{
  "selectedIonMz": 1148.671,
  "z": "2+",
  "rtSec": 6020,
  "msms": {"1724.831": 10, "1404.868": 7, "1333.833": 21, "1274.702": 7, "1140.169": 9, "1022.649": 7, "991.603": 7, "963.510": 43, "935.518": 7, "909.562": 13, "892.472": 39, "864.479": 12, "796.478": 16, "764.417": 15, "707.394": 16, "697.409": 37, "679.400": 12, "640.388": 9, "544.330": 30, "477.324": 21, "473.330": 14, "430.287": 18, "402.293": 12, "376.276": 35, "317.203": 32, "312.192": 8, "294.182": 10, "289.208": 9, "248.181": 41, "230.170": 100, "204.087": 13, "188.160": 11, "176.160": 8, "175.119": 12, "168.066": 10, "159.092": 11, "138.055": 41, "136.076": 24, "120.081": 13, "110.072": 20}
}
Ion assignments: 376.276 y1 +K(+229.16) | 477.324 y2 +T | 640.388 y3 +Y | 697.409 y4 +G | 796.478 y5 +V | 909.562 y6 +L | 1022.649 y7 +L | 1333.833 y10 +PLT | 1404.868 y11 +A | 317.203 b1 +(+229.16)-S | 430.287 b2 +I | 544.330 b3 +N | 707.394 b4 +Y | 764.417 b5 +G | 892.472 b6 +Q | 963.510 b7 +A | 1274.702 b10 +PLT | 679.400 y4-H2O | 289.208 a1 | 402.293 a2 | 864.479 a6 | 935.518 a7 | 294.182 internal-PLT-H2O | 312.192 internal-PLT | 136.076 imm. Y | 230.170 cleaved tag
Sequence: (+229.16)-SINYGQAPLTLLVGYTK(+229.16), probability 99%
Modifications: a TMT 6/10/11-plex tag on the N-terminus and a TMT 6/10/11-plex tag on K17
Formula: C101[13C]8H176N22[15N]2O29
Share of listed intensity explained: 72%
Cleavages seen: 14 of 16
Termini: one end was not made by the enzyme
Residues the ladder does not order: P8-T10

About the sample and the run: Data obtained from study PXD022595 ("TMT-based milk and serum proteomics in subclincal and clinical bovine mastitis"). This sample is of Bos taurus origin. Conditions of this sample: material: serum. Peptides were generated by digestion with trypsin. Instrument used: Q Exactive.